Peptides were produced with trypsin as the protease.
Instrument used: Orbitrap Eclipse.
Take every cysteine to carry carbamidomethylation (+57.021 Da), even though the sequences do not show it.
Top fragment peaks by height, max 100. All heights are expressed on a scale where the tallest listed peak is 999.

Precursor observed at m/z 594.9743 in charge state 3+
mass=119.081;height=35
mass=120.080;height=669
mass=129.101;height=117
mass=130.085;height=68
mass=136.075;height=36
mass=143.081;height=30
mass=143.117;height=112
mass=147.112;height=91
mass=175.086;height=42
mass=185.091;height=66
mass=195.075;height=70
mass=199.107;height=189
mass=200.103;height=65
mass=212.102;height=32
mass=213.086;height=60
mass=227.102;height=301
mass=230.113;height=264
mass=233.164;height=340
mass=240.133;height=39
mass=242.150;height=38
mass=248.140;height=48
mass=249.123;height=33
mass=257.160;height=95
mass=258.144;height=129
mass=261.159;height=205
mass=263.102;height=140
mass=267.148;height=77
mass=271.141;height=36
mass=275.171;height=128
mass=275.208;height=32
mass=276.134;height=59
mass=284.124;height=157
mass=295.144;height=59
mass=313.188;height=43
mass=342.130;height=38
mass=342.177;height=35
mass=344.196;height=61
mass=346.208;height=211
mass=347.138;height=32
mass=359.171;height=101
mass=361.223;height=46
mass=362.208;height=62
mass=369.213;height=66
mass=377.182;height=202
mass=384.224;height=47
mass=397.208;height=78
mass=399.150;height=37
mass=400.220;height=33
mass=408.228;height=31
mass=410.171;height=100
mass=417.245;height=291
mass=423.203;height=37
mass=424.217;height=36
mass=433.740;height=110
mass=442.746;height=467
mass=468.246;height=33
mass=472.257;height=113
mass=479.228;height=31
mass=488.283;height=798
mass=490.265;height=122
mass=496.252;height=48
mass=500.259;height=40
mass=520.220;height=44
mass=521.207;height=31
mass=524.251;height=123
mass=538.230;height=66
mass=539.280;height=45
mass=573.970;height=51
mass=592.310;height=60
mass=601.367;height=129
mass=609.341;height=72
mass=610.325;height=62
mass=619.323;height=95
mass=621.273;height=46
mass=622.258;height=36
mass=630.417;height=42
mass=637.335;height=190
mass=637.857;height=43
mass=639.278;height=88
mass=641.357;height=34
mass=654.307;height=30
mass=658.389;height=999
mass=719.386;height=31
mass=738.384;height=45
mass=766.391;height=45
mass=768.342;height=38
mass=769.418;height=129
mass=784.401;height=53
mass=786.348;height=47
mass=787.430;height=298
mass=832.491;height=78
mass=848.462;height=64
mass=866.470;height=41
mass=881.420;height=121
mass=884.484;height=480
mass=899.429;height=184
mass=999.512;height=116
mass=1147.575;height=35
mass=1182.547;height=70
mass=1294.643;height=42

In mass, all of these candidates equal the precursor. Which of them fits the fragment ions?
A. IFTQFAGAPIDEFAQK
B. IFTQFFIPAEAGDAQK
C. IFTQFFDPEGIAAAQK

C, that is, IFTQFFDPEGIAAAQK. Matched b and y ion counts: 7 for A, 10 for B and 19 for C.

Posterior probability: 0.99
Identified fragments:
147.11  y1
275.17  y2
346.21  y3
417.25  y4
488.28  y5
601.37  y6
658.39  y7
787.43  y8
884.48  y9
442.75  y9^2+
999.51  y10
500.26  y10^2+
261.16  b2
362.21  b3
490.27  b4
637.34  b5
784.40  b6
899.43  b7
1182.55  b10
129.10  y1-H2O
130.09  y1-NH3
257.16  y2-H2O
258.14  y2-NH3
400.22  y4-NH3
641.36  y7-NH3
769.42  y8-H2O
866.47  y9-H2O
433.74  y9-H2O^2+
344.20  b3-H2O
472.26  b4-H2O
619.32  b5-H2O
766.39  b6-H2O
881.42  b7-H2O
233.16  a2
609.34  a5
143.08  int. AA
185.09  int. DP-CO
199.11  int. PE-CO
200.10  int. AQ
212.10  int. TQ-H2O
213.09  int. DP
227.10  int. PE
230.11  int. TQ
242.15  int. GIA
248.14  int. QF-CO
249.12  int. FT
263.10  int. FD
267.15  int. FF-CO
271.14  int. AAQ
276.13  int. QF
284.12  int. PEG
295.14  int. FF
313.19  int. GIAA
342.13  int. DPE
342.18  int. AAAQ
359.17  int. FTQ-H2O
377.18  int. FTQ
397.21  int. PEGI
399.15  int. DPEG
410.17  int. FFD
423.20  int. QFF
468.25  int. PEGIA
524.25  int. FTQF
538.23  int. QFFD
539.28  int. PEGIAA
120.08  F immonium